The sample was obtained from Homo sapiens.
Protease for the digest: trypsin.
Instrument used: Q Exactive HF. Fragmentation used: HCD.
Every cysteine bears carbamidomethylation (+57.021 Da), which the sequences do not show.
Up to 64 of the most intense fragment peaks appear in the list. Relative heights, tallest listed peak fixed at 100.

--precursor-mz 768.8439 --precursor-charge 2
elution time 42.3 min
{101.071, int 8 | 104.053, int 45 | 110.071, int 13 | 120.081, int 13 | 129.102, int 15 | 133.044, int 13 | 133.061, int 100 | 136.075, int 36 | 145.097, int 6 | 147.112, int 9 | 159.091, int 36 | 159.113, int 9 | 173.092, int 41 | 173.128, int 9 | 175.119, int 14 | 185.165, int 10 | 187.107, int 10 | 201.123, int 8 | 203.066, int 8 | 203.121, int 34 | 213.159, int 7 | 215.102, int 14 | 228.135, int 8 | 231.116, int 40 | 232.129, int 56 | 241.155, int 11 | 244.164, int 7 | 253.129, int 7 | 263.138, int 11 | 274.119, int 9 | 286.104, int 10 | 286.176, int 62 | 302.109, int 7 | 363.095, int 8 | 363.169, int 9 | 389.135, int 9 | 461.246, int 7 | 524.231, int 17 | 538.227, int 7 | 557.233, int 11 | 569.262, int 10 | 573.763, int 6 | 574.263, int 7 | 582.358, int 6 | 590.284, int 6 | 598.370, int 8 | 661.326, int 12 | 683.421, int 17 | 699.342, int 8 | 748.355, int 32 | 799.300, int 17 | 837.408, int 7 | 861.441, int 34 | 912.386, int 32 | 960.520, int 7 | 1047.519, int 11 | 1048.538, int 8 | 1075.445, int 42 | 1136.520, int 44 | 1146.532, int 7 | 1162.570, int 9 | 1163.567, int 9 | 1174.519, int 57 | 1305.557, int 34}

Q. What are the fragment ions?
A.
mz,ion
133.061,y1
232.129,y2
363.169,y3
203.066,b2
363.095,b3
799.300,b7
912.386,b8
1075.445,b9
538.227,b9(2+)
1174.519,b10
1305.557,b11
215.102,y2-NH3
203.121,internal-VM-CO
231.116,internal-VM
263.138,internal-YV
274.119,internal-CL
104.053,immonium M
110.071,immonium H
133.044,immonium C(cam)
136.075,immonium Y

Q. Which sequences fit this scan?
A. SDCLGEHLYVMVN
Match confidence: 0.99